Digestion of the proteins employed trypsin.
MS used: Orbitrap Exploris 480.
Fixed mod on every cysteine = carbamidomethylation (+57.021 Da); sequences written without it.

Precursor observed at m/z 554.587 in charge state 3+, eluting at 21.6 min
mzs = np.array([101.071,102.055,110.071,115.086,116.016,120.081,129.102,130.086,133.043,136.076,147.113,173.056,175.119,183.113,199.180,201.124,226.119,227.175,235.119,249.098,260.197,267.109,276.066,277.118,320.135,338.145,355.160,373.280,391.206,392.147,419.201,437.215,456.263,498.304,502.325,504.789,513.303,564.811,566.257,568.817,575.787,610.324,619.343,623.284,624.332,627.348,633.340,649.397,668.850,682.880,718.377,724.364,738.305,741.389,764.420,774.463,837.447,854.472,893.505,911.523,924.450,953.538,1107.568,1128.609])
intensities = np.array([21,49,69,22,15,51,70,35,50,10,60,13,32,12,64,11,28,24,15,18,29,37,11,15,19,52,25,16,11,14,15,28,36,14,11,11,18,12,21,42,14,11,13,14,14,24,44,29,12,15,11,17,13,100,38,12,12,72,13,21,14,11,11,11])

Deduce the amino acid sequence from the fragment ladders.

At charge 3+, a precursor m/z of 554.587 gives a neutral mass of 1660.739 Da.

From the C-terminus, the y series, with water plus one proton (19.018) as its origin:
y1 147.113: +128.095 = K
y2 260.197: +113.084 = L/I
y3 373.280: +113.083 = L/I
y4 502.325: +129.045 = maybe E
y5 649.397: +147.072 = F
y6 764.420: +115.023 = D
y7 924.450: +160.030 = C(+57.02)
MH+ - last y ion: 737.30 = a stretch that the mass alone does not identify

Starting from a proton (1.007), the b series reads from the N-terminus:
b2 267.109: +266.102 = a gap consistent with E + H
b3 338.145: +71.036 = A
b4 437.215: +99.070 = V
b5 566.257: +129.042 = E
b6 623.284: +57.027 = G
b7 738.305: +115.021 = D

Combined: <gap 266.102>AVEGDCDF<gap 129.045>LLK. These steps give only the mass of each gap. L is written for L/I.

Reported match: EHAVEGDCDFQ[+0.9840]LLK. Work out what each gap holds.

EH weighs 266.102, for the gap of 266.102.
Q[+0.9840] weighs 129.043, for the gap of 129.045.
Peptide mass: 1660.740 Da (calculated).

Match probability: 99%
Peaks accounted for: a1 = 102.055, imm. H = 110.071, imm. F = 120.081, y1-H2O = 129.102, y1-NH3 = 130.086, imm. C(cam) = 133.043, y1 = 147.113, b2-H2O = 249.098, y2 = 260.197, b2 = 267.109, b3-H2O = 320.135, b3 = 338.145, y3 = 373.280, int(DFQ[+0.9840]) = 392.147, b4-H2O = 419.201, b4 = 437.215, y4 = 502.325, b5 = 566.257, b6 = 623.284, y5 = 649.397, b7 = 738.305, y6 = 764.420, y7 = 924.450